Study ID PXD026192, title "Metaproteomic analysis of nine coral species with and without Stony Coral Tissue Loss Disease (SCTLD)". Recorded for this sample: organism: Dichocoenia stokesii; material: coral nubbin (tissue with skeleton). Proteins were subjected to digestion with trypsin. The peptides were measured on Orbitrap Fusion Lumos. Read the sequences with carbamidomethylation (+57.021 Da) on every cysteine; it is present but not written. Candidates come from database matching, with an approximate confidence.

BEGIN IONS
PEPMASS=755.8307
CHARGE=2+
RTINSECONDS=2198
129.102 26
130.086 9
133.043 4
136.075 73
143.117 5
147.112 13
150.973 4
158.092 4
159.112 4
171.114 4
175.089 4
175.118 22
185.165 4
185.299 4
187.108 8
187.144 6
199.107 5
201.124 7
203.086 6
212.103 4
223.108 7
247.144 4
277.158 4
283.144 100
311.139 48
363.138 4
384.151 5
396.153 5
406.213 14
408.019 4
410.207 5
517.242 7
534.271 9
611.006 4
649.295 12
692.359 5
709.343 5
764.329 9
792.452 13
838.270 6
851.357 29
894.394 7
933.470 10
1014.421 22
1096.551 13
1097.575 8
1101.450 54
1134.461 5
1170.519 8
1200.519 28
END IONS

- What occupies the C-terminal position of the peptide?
  Lysine, written K.

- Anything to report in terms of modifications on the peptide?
  None.

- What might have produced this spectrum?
  YFVSYSDDQCVK - very high, 99%

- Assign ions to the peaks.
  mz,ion
129.102,y1-H2O
130.086,y1-NH3
133.043,imm C(cam)
136.075,imm Y
147.112,y1
159.112,int VS-CO
187.108,int VS
247.144,int FV
283.144,a2
311.139,b2
406.213,y3
410.207,b3
517.242,y4-NH3
534.271,y4
649.295,y5
764.329,y6
851.357,y7
1014.421,y8
1101.450,y9
1200.519,y10

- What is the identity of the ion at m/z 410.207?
  It is b3 at m/z 410.207: the first 3 residues (YFV), charge 1+.

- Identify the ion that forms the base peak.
  m/z 283.144: a2, the first 2 residues (YF), charge 1+, minus CO.

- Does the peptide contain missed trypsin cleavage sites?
  No missed cleavages.